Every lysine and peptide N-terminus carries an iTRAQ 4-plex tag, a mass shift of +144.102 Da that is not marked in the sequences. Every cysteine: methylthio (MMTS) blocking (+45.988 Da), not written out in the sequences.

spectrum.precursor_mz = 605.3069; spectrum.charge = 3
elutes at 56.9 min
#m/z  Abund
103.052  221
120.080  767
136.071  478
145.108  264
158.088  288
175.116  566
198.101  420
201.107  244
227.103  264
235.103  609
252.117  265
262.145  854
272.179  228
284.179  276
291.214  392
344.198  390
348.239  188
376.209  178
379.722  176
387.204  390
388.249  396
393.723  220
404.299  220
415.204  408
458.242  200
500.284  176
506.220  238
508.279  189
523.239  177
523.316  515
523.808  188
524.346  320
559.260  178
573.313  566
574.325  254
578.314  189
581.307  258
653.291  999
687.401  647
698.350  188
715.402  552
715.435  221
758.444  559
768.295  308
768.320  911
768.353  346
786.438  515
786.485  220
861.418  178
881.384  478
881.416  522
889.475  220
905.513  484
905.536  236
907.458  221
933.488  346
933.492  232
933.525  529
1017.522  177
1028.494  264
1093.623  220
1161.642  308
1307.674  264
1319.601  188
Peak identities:
  175.12 y1
  506.22 y4
  653.29 y5
  768.32 y6
  881.42 y7
  1319.60 y11
  715.40 b5
  786.44 b6
  393.72 b6²⁺
  933.49 b7
  523.81 b8²⁺
  581.31 b9²⁺
  768.35 b12-NH3²⁺
  758.44 a6
  905.51 a7
  907.46 parent²⁺
  120.08 immonium F
  145.11 intact tag
First choice: RPPGYAFLDFEDSR
Match confidence: high
PTMs: only the fixed ones
Calculated monoisotopic mass: 1812.8917 Da
Precursor mass error: +4.0 ppm
Share of listed intensity explained: 36%

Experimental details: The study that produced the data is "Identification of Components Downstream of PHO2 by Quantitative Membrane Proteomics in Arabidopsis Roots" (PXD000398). Sample source (organism): Arabidopsis thaliana. Experimental condition: material: root; fraction: SCX fraction 48. The digesting enzyme was trypsin. Which instrument? TripleTOF 5600.